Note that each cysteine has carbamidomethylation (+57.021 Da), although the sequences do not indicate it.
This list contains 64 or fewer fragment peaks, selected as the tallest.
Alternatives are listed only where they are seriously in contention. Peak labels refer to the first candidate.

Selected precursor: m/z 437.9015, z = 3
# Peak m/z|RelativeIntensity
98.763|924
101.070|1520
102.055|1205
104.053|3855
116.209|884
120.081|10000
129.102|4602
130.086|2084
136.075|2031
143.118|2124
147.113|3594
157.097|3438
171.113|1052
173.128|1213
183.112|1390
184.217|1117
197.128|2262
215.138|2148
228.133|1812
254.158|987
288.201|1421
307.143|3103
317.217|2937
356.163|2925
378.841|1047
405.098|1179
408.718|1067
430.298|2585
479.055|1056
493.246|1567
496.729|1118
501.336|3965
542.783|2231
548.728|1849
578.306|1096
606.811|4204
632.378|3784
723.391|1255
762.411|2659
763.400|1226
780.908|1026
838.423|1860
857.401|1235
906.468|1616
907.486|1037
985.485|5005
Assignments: 147.113 is y1, 307.143 is y2, 723.391 is y5, 838.423 is y6, 985.485 is y7, 493.246 is y7(2+), 542.783 is y8(2+), 578.306 is y9(2+), 606.811 is y10(2+), 157.097 is b2, 228.133 is b3, 130.086 is y1-NH3, 129.102 is a2, 143.118 is internal AV-CO, 171.113 is internal AV, 120.081 is immonium F
ID: VGAVFDRIFCK (confidence 0.99)
PTMs: only the fixed ones
Precursor error: +1.6 ppm
Bonds covered: 8 of 10
Protein match: Uncharacterized protein (BATR1942_03655, A0ABM5LV06)
Position in protein: 9-19
Protein's organism: Bacillus atrophaeus
Precursor neutral mass: 1310.683 Da
Probable second peptide in the scan: ELMALGLK, charge 2, m/z 437.76; its peaks: 317.217 is y3, 430.298 is y4, 501.336 is y5, 632.378 is y6

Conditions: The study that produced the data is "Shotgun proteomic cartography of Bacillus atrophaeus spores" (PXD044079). The origin of the sample is Bacillus atrophaeus ATCC 9372. Enzymatic digestion was performed using trypsin. Recorded on Q Exactive HF.